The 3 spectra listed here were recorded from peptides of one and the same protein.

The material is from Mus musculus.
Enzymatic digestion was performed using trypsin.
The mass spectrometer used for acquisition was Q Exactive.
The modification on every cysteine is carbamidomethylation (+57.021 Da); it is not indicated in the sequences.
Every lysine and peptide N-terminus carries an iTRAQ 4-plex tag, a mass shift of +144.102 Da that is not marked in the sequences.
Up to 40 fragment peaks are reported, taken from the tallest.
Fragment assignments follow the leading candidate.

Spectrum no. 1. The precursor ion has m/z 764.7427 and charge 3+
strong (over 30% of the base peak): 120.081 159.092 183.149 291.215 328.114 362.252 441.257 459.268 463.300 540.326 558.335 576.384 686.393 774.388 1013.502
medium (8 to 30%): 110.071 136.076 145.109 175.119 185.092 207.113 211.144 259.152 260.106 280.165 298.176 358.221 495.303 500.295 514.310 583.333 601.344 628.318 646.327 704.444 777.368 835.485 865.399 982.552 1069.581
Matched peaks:
- y1, 291.215
- y2, 362.252
- y3, 463.300
- y4, 576.384
- y5, 704.444
- y6, 835.485
- y7, 982.552
- y8, 1069.581
- b1, 259.152
- b2, 358.221
- b3, 459.268
- b4, 558.335
- b5, 686.393
- b8, 1013.502
- b3-H2O, 441.257
- b4-H2O, 540.326
- PI-CO internal, 183.149
- PI internal, 211.144
- MQ internal, 260.106
- PIS-H2O internal, 280.165
- PIS internal, 298.176
- PDD internal, 328.114
- immonium F, 120.081
- cleaved tag, 145.109
Putative IDs:
- NVTVQPDDPISFMQLTAK, probability 0.99

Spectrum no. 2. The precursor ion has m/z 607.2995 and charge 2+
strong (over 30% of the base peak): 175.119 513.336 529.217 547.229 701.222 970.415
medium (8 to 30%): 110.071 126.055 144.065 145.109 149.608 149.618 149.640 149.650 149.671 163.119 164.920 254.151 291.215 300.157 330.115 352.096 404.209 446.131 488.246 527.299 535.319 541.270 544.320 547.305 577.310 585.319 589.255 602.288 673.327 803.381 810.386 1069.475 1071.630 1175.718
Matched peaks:
- y1, 175.119
- y4, 488.246
- y5, 602.288
- y6, 673.327
- y7, 810.386
- y8, 970.415
- b2, 404.209
- b3, 541.270
- immonium H, 110.071
- cleaved tag, 145.109
Putative IDs:
- VCHANPSER, probability 0.99

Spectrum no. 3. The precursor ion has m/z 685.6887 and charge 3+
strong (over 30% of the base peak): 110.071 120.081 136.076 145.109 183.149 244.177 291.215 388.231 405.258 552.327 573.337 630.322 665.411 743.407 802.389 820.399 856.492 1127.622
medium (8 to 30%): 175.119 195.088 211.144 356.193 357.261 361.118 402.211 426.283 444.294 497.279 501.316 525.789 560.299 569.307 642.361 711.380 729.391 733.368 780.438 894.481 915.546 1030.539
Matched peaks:
- y1, 291.215
- y2, 405.258
- y3, 552.327
- y4, 665.411
- y5, 780.438
- y6, 894.481
- b1, 244.177
- b2, 357.261
- b3, 444.294
- b4, 573.337
- b5, 733.368
- b6, 820.399
- b8, 1030.539
- y2-NH3, 388.231
- b3-H2O, 426.283
- b6-H2O, 802.389
- PL-CO internal, 183.149
- PL internal, 211.144
- MND internal, 361.118
- immonium F, 120.081
- cleaved tag, 145.109
Putative IDs:
- VLSECSPLMNDIFNK, probability 0.99

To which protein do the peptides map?
Coatomer subunit beta (Copb1, Q9JIF7).

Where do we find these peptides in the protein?
VCHANPSER (234-242), VLSECSPLMNDIFNK (619-633), NVTVQPDDPISFMQLTAK (662-679).

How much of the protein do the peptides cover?
42 of the 953 residues, or 4%.